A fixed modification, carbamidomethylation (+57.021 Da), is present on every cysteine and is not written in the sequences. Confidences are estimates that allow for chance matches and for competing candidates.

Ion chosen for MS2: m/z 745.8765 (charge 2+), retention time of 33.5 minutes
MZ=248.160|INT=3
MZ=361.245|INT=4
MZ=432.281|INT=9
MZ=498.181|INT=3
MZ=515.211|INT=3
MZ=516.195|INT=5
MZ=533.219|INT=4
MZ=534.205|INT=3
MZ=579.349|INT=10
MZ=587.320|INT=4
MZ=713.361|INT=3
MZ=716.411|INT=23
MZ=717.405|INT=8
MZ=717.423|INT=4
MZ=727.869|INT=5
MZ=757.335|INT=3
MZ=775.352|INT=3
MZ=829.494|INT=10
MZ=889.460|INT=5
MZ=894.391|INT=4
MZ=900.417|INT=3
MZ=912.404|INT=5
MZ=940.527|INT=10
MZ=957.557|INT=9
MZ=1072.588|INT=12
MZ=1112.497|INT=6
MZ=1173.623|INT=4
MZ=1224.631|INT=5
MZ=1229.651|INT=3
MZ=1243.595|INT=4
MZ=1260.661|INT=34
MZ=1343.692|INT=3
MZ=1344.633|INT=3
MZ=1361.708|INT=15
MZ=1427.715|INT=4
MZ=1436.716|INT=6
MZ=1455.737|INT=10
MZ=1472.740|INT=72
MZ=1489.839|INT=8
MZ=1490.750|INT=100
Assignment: ETSTDQIHFALTK 0.99
Modifications: none | Molecular formula: C65H103N17O23 | Intensity explained: 66% | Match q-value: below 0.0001 | Protein: 3,4-dihydroxy-2-butanone 4-phosphate synthase (ribB, A0A3M7TIF2) | Taxon: Chryseobacterium nematophagum
Assigned peaks:
248.16 → y2
361.25 → y3
432.28 → y4
516.20 → b5-18
534.21 → b5
579.35 → y5
587.32 → y10^2
716.41 → y6
757.34 → b7-18
775.35 → b7
829.49 → y7
894.39 → b8-18
912.40 → b8
940.53 → y8-17
957.56 → y8
1072.59 → y9
1112.50 → b10-18
1173.62 → y10
1243.60 → b11
1260.66 → y11
1343.69 → y12-18
1344.63 → b12
1361.71 → y12
1490.75 → prec

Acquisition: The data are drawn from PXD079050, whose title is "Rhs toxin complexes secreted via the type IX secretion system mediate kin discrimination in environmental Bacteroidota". The sample under study is from Chryseobacterium nematophagum. Conditions of this sample: material: culture supernatant (secreted proteins); time: overnight culture; extract: TCA precipitation. The peptides result from digestion with trypsin. The spectra were recorded on timsTOF HT.